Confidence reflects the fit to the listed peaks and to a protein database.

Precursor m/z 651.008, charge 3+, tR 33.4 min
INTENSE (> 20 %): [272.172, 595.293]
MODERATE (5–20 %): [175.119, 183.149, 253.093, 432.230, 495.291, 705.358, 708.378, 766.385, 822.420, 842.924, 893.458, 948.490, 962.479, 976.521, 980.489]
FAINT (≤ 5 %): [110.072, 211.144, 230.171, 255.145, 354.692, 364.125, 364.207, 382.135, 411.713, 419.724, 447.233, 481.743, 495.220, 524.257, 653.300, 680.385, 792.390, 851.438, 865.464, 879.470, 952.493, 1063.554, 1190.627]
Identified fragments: 175.119 = y1; 851.438 = y9; 948.490 = y10; 495.291 = b2; 419.724 = b5-H2O++; 110.072 = H immonium; 230.171 = cleaved tag
Peptide candidates:
1. (tmt)-QHPYTFPGGSGTVFAR (90%)
Monoisotopic mass: 1949.9951 Da | Intensity explained: 10% | Backbone bonds with an ion: 4 of 15 | Neutral mass: 1950.002 Da | Residues the ladder does not order: Q1-H2, P3-F6, G8-A15

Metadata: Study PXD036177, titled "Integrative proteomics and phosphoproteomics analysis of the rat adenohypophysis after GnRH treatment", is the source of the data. organism=Rattus norvegicus. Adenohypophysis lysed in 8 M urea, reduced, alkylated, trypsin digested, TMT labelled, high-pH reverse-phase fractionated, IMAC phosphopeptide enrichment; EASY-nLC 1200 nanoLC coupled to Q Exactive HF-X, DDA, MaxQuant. Experimental condition: material: adenohypophysis; multiplexed conditions: negative control and GnRH (gonadorelin) treated. Enzyme used for proteolysis: trypsin. Fragmentation: HCD.